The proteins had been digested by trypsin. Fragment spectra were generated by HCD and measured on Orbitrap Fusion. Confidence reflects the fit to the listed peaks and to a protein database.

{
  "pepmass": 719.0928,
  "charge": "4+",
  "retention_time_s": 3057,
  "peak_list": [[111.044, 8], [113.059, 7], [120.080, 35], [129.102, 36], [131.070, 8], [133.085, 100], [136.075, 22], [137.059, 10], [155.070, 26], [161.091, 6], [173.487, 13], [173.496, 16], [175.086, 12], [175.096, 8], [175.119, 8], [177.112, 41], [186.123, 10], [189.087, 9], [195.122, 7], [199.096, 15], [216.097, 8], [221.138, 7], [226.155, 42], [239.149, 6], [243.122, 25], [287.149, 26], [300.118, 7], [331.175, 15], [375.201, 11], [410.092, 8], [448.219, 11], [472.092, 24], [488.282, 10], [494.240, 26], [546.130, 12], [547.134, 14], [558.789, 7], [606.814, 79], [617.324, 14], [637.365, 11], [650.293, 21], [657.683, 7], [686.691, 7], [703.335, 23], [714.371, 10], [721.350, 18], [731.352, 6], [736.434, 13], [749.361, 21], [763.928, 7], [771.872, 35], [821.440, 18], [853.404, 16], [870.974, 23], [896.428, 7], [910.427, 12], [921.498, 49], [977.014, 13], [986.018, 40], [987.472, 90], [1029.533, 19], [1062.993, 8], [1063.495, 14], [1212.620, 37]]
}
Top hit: GKDFW[Oxidation]VFGTNYTNDPKPGTDEALER
Chance of being right: 90%
Could also be: none in contention
Molecular formula: C128H185N33O43 | Monoisotopic mass: 2872.3304 Da | Precursor mass error: +4.1 ppm | Intensity explained: 40% | Bonds covered: 14 of 24 | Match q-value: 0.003 | Neutral mass: 2872.342 Da | Order not shown by the fragments: G1-K2, D3-F4, G8-T9, N13-D14, P15-K16, P17-D20, A22-E24
Matched peaks: y(1) 175.119; y(4) 488.282; y(5) 617.324; y(9) 987.472; y(9)²⁺ 494.240; y(11) 1212.620; y(11)²⁺ 606.814; y(13)²⁺ 721.350; y(14)²⁺ 771.872; y(15)²⁺ 853.404; y(16)²⁺ 910.427; y(19)²⁺ 1062.993; b(2) 186.123; b(4) 448.219; b(5) 650.293; b(6) 749.361; b(7) 896.428; b(4)-NH3²⁺ 216.097; b(6)-H2O 731.352; imm F 120.080; imm Y 136.075; y(19)²⁺ iso1 1063.495